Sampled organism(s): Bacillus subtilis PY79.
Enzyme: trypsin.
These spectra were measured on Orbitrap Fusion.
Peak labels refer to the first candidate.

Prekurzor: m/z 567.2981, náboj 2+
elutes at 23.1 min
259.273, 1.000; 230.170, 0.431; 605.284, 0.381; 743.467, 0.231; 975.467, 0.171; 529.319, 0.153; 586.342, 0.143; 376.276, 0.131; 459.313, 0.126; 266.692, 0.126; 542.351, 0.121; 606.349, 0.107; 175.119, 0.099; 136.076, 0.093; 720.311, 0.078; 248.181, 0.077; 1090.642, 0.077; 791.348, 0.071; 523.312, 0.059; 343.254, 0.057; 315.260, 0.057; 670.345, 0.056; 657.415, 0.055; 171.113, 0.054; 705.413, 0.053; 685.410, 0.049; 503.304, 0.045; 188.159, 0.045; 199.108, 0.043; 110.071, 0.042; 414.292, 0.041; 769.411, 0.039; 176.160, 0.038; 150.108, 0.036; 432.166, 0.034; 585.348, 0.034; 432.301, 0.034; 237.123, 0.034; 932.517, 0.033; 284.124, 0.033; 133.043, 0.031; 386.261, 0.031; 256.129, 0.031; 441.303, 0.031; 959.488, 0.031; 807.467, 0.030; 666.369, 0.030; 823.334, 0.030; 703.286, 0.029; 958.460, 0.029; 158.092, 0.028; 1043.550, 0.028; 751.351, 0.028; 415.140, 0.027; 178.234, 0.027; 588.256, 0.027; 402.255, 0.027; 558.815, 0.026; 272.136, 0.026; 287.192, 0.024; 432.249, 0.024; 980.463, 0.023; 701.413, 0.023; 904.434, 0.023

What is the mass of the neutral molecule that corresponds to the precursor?
Taking the proton mass 1.00728 off the m/z and then multiplying by 2 gives 1132.582 Da.

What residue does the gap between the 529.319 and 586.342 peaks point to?
A gap of 57.023 fits glycine (G), residue mass 57.021.

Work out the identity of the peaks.
175.119 → y1 +R
605.284 → y5
720.311 → y6 +N(+0.98)
791.348 → y7 +A
343.254 → b1 +(+229.16)-I
414.292 → b2 +A
529.319 → b3 +N(+0.98)
586.342 → b4 +G
685.410 → b5 +V
959.488 → b7 +C(+57.02)N
158.092 → y1-NH3
272.136 → y2-NH3
432.166 → y3-NH3
588.256 → y5-NH3
703.286 → y6-NH3
315.260 → a1
657.415 → a5
133.043 → immonium C(cam)
230.170 → whole tag

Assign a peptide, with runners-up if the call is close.
(+229.16)-IAN(+0.98)GVC(+57.02)NR (0.99)

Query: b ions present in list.
b1, b2, b3, b4, b5 and b7.